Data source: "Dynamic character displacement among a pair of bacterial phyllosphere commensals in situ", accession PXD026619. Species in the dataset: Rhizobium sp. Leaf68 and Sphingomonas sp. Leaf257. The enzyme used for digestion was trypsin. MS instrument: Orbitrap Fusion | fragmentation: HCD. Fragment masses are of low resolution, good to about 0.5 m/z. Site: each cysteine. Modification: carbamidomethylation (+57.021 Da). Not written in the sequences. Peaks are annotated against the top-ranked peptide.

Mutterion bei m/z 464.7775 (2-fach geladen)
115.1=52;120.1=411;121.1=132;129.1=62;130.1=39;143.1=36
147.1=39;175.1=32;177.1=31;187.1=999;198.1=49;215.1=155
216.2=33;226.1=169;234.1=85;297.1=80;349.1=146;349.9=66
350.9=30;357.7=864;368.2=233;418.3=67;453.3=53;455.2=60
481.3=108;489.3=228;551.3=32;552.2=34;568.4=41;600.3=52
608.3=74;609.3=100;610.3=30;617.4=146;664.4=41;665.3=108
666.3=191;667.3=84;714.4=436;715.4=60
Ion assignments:
| m/z | ion |
|---|---|
| 129.1 | y1-18 |
| 147.1 | y1 |
| 187.1 | a2 |
| 198.1 | b2-17 |
| 215.1 | b2 |
| 234.1 | y2 |
| 357.7 | y7^2 |
| 418.3 | y4 |
| 489.3 | y5 |
| 600.3 | y6-17 |
| 617.4 | y6 |
| 714.4 | y7 |
| 715.4 | y7 isotope |
Sequences that fit:
- TLPQAAISK 0.99
Molecular formula: C41H73N11O13; Calculated mass: 927.5389 Da; Precursor mass error: +1.6 ppm; Backbone bonds with an ion: 6 of 8; Residues the ladder does not order: T1-L2, A6-I7